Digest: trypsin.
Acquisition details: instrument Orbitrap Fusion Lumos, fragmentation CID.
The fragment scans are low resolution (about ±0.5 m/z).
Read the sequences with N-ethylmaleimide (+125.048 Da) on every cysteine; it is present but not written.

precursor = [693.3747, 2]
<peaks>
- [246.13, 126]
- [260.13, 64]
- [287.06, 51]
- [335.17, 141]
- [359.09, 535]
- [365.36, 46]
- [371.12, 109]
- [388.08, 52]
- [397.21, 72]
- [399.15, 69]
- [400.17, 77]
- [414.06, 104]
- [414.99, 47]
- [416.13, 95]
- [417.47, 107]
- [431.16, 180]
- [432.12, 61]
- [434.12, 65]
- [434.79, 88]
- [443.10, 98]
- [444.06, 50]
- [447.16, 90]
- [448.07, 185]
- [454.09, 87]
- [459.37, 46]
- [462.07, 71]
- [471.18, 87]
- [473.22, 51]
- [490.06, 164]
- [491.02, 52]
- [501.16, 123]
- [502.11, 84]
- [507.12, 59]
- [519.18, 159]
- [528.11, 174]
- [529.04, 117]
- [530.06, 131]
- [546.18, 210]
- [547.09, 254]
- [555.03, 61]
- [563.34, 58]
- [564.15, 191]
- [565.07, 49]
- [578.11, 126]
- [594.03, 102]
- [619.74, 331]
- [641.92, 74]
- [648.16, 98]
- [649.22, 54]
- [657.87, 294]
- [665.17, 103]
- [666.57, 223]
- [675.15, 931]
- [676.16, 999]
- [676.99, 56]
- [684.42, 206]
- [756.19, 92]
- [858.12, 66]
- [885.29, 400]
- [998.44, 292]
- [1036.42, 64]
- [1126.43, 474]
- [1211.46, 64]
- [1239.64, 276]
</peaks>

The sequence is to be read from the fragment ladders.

At charge 2+, a precursor m/z of 693.3747 gives a neutral mass of 1384.735 Da.

y ions read from the C-terminal end; the starting point is water plus a proton (19.018):
y2 260.13: +241.11 = a gap that may be K/Q + L/I (this step gives no order)
y3 388.08: +127.95 = K/Q
y4 501.16: +113.08 = L/I
Going from the last y ion to the whole peptide (MH+): 884.58 = a gap, not read here

b ions, from the N-terminus, starting at a proton (1.007):
b? 399.15: +398.14 = a gap, not read here
b? 528.11: +128.96 = E
b? 756.19: +228.08 = a gap, not read here
b? 885.29: +129.10 = E
b? 998.44: +113.15 = L/I
b? 1126.43: +127.99 = K/Q
b? 1239.64: +113.21 = L/I
Interval from the last b ion to the full peptide (MH+ less H2O): 128.09 = K/Q

Combined: [398.14 Da]E[228.08 Da]EL(K/Q)L(K/Q). These steps give only the mass of each gap. Each L may be isoleucine.

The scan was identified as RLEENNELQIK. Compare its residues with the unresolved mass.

RLE weighs 398.228, for the gap of 398.14.
NN weighs 228.086, for the gap of 228.08.
Calculated mass 1384.731 Da; observed 1384.735 Da.

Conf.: 99%
Fragment annotation: 260.13 = y2+, 371.12 = a3+ or y3-NH3+, 388.08 = y3+, 399.15 = b3+, 443.10 = b7++, 501.16 = y4+, 528.11 = b4+, 684.42 = prec-H2O++, 756.19 = b6+, 885.29 = b7+, 998.44 = b8+, 1126.43 = b9+, 1239.64 = b10+